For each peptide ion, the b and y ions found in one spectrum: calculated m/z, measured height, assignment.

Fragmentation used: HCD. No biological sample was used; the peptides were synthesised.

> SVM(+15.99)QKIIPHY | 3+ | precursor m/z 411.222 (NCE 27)
182.081   16 (y1); 187.108   15 (b2); 319.140   31 (y2); 334.143   2 (b3)
385.732   3 (y6 2+); 416.193   64 (y3); 449.761   3 (y7 2+); 462.202   3 (b4)
523.279   100 (y8 2+); 529.277   15 (y4); 572.813   23 (y9 2+); 590.297   5 (b5)
642.361   8 (y5); 703.381   9 (b6); 770.456   9 (y6); 816.465   2 (b7)
898.515   2 (y7)

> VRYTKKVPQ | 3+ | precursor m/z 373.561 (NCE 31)
147.076   32 (y1); 244.129   46 (y2); 256.177   17 (b2); 343.198   3 (y3)
388.742   49 (b6 2+); 419.240   9 (b3); 438.277   100 (b7 2+); 471.293   11 (y4)
486.803   13 (b8 2+); 520.288   14 (b4); 648.383   29 (b5); 776.478   22 (b6)
875.546   8 (b7)

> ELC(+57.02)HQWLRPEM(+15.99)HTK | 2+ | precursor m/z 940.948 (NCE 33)
147.113   19 (y1); 243.134   12 (b2); 248.160   38 (y2); 385.219   44 (y3)
403.165   25 (b3); 532.255   19 (y4); 540.224   44 (b4); 668.282   69 (b5)
671.340   19 (y10 2+); 739.870   38 (y11 2+); 748.842   19 (b11 2+); 758.350   69 (y6)
817.372   50 (b12 2+); 819.885   38 (y12 2+); 854.361   50 (b6); 867.896   56 (b13 2+)
876.427   31 (y13 2+); 914.451   50 (y7); 967.445   38 (b7); 1027.535   31 (y8)
1123.547   100 (b8); 1213.615   62 (y9); 1341.673   31 (y10); 1349.642   50 (b10)
1478.732   19 (y11); 1496.677   12 (b11)

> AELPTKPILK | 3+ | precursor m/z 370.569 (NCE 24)
147.113   6 (y1); 201.087   31 (b2); 235.670   3 (y4 2+); 260.197   3 (y2)
314.171   3 (b3); 350.242   2 (y6 2+); 398.768   100 (y7 2+); 455.310   44 (y8 2+)
470.334   11 (y4); 519.832   10 (y9 2+); 598.429   4 (y5); 699.476   8 (y6)
796.529   9 (y7)

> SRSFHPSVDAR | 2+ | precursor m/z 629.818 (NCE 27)
175.119   4 (y1); 244.140   2 (b2); 246.156   100 (y2); 361.183   1 (y3)
507.244   2 (b9 2+); 615.300   5 (b5); 644.336   5 (y6); 781.395   1 (y7)
928.464   1 (y8); 1013.480   85 (b9); 1015.496   4 (y9); 1084.517   3 (b10)

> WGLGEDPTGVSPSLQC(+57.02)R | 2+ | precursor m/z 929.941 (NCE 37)
175.119   12 (y1); 244.108   56 (b2); 335.150   11 (y2); 357.192   8 (b3)
414.214   5 (b4); 463.208   12 (y3); 543.256   5 (b5); 576.292   6 (y4)
601.303   3 (y11 2+); 658.283   5 (b6); 663.324   5 (y5); 760.377   50 (y6)
847.409   65 (y7); 946.477   11 (y8); 1003.499   30 (y9); 1104.547   14 (y10)
1201.599   100 (y11); 1316.626   9 (y12); 1445.669   2 (y13); 1502.690   5 (y14)

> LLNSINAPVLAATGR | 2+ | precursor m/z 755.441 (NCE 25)
175.119   1 (y1); 227.175   16 (b2); 232.140   4 (y2); 333.188   7 (y3)
341.218   15 (b3); 392.737   1 (y8 2+); 404.225   12 (y4); 428.250   25 (b4)
475.262   10 (y5); 541.334   13 (b5); 541.819   2 (y11 2+); 585.336   1 (y12 2+)
588.346   7 (y6); 642.357   13 (y13 2+); 655.377   6 (b6); 687.415   2 (y7)
698.899   4 (y14 2+); 726.414   14 (b7); 784.468   85 (y8); 855.505   28 (y9)
922.536   1 (b9); 969.548   100 (y10); 1035.620   1 (b10); 1082.632   16 (y11)
1106.657   1 (b11); 1169.664   14 (y12); 1283.707   9 (y13)

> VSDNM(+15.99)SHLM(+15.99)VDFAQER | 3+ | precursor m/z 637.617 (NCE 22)
187.108   50 (b2); 302.135   4 (b3); 503.257   8 (y4); 524.215   12 (b9 2+)
562.774   4 (y9 2+); 573.750   8 (b10 2+); 631.263   12 (b11 2+); 650.326   12 (y5)
674.819   17 (y11 2+); 748.337   8 (y12 2+); 765.353   8 (y6); 805.359   21 (y13 2+)
862.872   88 (y14 2+); 906.388   100 (y15 2+)